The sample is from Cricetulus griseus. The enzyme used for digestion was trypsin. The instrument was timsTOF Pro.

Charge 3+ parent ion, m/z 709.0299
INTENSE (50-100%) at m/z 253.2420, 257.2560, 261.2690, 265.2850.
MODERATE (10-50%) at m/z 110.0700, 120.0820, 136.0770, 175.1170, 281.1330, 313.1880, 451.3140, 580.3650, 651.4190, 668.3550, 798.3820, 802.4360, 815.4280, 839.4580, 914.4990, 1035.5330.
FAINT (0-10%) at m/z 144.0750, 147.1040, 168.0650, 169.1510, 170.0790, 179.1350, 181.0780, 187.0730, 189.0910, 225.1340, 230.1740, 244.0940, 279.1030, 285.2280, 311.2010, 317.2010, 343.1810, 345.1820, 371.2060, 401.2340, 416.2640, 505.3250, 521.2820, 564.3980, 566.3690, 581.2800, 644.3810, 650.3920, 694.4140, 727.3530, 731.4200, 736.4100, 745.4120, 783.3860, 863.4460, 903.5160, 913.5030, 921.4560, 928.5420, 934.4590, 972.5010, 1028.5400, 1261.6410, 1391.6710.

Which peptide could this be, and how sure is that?
  (+304.21)-TDFFVGGEEGMAEK(+304.21), confident, 99%

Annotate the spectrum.
451.3140	y1 +K(+304.21)
580.3650	y2 +E
839.4580	y5 +GMA
521.2820	b2 +(+304.21)-TD
668.3550	b3 +F
815.4280	b4 +F
914.4990	b5 +V
1028.5400	b7 +GG
317.2010	y3-H2O 2+
120.0820	imm F

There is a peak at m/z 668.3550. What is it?
The peak at m/z 668.3550 comes from b3, that is, the first 3 residues (TDF), charge 1+.

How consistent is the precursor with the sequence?
Calculation gives m/z 709.0304, hence an error of -0.7 ppm.